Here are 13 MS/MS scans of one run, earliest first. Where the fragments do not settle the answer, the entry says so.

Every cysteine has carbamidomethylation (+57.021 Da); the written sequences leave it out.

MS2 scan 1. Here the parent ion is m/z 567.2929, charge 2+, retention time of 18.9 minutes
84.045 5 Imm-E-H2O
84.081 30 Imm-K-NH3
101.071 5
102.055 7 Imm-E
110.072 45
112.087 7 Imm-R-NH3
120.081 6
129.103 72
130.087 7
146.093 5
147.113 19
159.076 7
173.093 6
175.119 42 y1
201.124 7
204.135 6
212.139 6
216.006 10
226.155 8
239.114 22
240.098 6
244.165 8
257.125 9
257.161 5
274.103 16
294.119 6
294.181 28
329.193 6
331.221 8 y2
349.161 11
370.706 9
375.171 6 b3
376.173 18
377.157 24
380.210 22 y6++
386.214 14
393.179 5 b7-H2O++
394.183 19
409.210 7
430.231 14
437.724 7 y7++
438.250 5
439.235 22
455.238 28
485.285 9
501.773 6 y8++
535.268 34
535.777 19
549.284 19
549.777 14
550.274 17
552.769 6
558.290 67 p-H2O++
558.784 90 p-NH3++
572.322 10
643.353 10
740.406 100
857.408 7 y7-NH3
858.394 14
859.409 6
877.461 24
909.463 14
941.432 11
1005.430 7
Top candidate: MKDLEGERR (confidence 55%); else something unlisted (confidence 45%)

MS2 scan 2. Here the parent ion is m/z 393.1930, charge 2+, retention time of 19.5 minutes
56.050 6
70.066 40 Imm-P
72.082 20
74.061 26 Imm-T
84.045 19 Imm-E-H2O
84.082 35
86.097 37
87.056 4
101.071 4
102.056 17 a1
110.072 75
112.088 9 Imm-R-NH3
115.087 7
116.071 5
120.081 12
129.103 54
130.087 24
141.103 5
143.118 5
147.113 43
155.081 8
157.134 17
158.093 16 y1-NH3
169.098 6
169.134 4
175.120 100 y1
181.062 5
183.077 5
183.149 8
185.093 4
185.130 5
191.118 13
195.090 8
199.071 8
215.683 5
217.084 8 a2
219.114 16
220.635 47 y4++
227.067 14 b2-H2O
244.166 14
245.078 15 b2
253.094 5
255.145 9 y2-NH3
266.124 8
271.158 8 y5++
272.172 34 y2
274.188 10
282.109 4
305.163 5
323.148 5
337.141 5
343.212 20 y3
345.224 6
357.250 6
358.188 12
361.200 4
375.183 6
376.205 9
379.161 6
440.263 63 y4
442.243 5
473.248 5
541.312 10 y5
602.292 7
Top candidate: EDTPAPR (confidence 80%); else something unlisted (confidence 20%)

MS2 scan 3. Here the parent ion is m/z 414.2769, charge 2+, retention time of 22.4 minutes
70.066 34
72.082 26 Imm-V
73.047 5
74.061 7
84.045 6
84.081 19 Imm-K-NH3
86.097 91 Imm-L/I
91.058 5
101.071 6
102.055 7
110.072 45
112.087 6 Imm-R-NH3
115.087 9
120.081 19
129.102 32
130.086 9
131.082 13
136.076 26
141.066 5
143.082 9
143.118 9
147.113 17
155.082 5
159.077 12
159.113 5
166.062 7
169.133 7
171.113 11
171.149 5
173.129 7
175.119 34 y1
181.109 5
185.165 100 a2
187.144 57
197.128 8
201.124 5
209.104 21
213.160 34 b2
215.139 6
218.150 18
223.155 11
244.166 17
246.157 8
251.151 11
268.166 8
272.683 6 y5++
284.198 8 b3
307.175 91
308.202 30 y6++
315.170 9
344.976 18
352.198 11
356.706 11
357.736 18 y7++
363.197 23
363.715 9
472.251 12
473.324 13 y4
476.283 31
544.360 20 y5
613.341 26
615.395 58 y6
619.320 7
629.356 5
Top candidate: LVAAAKVR (confidence 65%); else something unlisted (confidence 35%)

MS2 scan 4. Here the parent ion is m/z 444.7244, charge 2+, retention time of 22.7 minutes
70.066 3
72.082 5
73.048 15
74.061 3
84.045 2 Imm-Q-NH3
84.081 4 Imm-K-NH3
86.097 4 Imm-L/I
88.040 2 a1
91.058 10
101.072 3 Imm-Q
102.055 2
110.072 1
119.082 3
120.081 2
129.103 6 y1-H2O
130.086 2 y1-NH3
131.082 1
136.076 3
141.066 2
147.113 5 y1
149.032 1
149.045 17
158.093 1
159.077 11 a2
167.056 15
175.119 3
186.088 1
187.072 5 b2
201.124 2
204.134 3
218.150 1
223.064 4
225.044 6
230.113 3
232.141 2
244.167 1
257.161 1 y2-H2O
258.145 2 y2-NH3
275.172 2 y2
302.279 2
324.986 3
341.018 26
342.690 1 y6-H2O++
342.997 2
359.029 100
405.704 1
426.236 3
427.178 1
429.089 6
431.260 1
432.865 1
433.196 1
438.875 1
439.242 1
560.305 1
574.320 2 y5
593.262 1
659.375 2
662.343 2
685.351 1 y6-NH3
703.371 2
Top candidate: DAQDAIQK (confidence 80%); else something unlisted (confidence 20%)

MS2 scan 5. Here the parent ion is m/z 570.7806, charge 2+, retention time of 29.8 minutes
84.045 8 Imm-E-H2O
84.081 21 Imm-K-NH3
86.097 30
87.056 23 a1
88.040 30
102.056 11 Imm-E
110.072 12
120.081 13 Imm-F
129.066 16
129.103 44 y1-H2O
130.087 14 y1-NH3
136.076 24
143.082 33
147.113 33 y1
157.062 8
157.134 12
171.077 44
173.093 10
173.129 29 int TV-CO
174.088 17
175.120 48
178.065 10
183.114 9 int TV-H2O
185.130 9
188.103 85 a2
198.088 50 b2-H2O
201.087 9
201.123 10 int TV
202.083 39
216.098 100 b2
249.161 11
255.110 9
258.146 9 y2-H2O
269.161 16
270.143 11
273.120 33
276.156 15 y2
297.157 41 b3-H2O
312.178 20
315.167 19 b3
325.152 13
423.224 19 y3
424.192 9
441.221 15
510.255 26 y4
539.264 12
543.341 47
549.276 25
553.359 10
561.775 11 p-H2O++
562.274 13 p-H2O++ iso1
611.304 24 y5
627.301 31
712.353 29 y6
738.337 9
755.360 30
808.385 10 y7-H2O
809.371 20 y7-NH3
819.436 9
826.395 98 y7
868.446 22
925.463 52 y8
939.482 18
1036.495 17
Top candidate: NTVNTTSFEK (confidence 99%)
Monoisotopic mass: 1139.5459 Da; Mass error: +0.7 ppm; Cleavages seen: 8 of 9; Protein match: Photosystem I P700 chlorophyll a apoprotein A1 (psaA, D1J7A3); Residues whose order the peaks leave open: N1-T2

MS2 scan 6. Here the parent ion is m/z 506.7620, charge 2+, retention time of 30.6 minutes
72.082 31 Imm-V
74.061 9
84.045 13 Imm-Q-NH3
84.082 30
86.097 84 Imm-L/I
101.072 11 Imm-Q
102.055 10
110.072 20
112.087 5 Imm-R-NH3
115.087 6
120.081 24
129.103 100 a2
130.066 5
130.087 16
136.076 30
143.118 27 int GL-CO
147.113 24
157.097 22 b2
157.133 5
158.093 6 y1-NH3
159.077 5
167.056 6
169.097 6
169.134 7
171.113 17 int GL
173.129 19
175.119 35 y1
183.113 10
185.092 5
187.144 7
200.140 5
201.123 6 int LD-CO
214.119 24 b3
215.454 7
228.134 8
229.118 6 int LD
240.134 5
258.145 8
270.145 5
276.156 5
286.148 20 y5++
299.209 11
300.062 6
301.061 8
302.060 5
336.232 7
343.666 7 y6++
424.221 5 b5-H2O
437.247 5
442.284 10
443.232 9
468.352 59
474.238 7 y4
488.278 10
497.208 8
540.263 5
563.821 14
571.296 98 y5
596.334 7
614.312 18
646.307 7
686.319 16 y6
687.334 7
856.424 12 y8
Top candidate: GVGLDPGQNR (confidence 85%); else something unlisted (confidence 15%)
Monoisotopic mass: 1011.5098 Da; Mass error: -0.3 ppm; Cleavages seen: 6 of 9; Protein match: Protein phosphatase (Esi_0111_0088, D8LCX2); Residues whose order the peaks leave open: G1-V2, G7-N9

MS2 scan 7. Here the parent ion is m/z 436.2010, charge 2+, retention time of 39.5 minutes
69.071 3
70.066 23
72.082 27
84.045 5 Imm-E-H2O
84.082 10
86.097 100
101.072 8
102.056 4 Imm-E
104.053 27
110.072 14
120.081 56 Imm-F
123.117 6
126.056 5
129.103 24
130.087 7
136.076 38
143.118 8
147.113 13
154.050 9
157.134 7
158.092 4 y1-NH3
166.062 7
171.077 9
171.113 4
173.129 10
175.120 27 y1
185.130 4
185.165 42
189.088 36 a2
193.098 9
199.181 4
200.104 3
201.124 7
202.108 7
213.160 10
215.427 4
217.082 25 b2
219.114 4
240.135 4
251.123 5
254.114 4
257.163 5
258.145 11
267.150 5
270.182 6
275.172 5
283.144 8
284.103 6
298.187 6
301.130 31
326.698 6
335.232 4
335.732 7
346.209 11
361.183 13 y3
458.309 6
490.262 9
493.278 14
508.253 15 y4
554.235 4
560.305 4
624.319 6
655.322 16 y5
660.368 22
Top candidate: SEFFGER (confidence 45%); else something unlisted (confidence 55%)

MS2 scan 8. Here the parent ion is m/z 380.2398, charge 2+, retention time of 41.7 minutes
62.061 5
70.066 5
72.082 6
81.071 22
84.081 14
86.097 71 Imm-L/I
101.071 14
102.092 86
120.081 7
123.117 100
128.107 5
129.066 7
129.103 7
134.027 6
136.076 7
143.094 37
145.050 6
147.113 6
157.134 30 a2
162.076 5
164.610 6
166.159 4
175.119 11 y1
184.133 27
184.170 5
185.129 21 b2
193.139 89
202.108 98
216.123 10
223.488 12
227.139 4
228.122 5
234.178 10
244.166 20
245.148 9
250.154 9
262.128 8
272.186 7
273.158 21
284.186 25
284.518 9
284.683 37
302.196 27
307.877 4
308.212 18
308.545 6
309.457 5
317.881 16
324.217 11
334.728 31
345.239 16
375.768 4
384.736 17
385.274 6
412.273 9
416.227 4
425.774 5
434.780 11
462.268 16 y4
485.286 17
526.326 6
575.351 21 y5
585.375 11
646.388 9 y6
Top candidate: LALSSIR (confidence 65%); else something unlisted (confidence 35%)

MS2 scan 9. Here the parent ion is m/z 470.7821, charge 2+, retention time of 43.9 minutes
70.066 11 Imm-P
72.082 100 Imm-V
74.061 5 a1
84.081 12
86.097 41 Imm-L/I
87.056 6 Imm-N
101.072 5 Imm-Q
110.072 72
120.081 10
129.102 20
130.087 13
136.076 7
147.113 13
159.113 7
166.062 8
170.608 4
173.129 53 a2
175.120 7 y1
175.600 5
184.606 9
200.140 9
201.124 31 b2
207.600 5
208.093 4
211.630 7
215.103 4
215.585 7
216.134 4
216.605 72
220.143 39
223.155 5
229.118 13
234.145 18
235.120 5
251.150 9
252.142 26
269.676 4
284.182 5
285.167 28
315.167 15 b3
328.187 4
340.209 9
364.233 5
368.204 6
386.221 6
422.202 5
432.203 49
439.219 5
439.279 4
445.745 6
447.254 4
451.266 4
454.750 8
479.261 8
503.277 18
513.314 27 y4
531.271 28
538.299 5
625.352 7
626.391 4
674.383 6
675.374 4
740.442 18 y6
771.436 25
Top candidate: TVNIPLQR (confidence 40%); else something unlisted (confidence 60%)
Apparently also in the isolation window: RQM(ox)VVDIIHPGVANVSK (4+), giving y1 147.113, y2 234.145, b2 285.167, b3 432.203, y4 447.254, b4 531.271, y7 674.383, y8 771.436

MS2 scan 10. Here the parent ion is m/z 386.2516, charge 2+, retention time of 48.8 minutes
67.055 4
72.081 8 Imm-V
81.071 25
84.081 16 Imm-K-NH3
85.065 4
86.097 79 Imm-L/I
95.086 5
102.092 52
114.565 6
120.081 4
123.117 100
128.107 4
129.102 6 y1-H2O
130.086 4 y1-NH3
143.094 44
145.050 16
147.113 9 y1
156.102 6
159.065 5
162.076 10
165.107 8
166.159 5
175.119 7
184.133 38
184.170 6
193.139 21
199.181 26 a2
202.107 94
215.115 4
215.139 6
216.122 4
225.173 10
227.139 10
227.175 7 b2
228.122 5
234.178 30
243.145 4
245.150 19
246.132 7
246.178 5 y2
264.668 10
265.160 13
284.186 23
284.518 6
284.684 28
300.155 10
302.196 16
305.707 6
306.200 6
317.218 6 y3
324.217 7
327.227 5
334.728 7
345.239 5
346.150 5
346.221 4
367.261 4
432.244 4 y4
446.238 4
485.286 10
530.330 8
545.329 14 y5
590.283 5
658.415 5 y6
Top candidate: ILLDAVK (confidence 95%)
Monoisotopic mass: 770.4902 Da; Mass error: -2.0 ppm; Cleavages seen: 6 of 6; Residues whose order the peaks leave open: none

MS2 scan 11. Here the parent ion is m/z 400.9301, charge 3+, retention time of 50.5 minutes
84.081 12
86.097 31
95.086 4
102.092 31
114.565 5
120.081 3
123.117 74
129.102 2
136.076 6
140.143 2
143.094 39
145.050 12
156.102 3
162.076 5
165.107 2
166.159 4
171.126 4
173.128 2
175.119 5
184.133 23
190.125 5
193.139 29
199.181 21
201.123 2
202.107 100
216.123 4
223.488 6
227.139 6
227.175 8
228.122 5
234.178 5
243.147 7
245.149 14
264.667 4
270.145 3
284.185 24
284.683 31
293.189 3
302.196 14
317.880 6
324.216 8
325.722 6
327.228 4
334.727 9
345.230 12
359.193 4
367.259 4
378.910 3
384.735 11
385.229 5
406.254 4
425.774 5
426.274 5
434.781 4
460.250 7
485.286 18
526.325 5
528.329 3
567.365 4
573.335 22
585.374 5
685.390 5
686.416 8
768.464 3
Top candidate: unknown

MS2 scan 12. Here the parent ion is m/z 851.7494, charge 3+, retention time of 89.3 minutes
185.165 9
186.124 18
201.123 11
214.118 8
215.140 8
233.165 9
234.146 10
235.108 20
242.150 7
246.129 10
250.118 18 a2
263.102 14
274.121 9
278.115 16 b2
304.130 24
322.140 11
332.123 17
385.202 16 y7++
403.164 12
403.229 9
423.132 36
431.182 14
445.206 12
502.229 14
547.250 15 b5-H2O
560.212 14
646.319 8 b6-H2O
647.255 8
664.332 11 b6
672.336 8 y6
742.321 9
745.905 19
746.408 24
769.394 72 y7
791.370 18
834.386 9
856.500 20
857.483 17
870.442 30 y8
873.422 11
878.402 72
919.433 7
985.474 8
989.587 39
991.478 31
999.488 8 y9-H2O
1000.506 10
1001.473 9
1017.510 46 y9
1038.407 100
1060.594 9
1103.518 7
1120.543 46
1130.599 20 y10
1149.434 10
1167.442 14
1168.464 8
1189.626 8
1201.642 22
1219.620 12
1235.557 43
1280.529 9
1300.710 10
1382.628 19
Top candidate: NYTSVVPWM(ox)ESLLFTPSANQPR (confidence 90%)
Monoisotopic mass: 2552.2370 Da; Mass error: -4.1 ppm; Cleavages seen: 7 of 21; Protein match: Aryl sulfotransferase (Esi_0442_0008, D7G187); Residues whose order the peaks leave open: N1-Y2, T3-V6, P7-L12, S17-R22

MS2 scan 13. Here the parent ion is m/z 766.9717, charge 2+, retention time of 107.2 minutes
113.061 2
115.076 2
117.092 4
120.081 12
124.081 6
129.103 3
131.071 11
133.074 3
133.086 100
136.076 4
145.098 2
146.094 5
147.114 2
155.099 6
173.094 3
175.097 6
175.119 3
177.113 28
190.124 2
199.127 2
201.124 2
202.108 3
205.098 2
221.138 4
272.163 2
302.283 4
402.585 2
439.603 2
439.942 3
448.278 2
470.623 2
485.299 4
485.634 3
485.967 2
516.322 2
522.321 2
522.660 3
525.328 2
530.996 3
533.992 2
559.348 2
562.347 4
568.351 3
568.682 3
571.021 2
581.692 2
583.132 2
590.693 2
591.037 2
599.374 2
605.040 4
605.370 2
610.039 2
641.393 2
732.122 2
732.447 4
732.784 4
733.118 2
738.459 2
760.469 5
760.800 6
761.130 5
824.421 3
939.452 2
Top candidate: unknown

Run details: In terms of species, the sample is from Ectocarpus siliculosus. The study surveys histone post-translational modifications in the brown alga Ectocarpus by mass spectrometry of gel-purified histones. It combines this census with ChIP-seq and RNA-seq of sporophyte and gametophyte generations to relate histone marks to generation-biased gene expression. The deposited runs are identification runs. Sample details: strain: Ec32; material: histones from isolated nuclei; extract: acid-extracted histones, SDS-PAGE gel band, protease digest. Peptides were generated by digestion with trypsin. MS/MS on Q Exactive HF-X, fragmentation by HCD.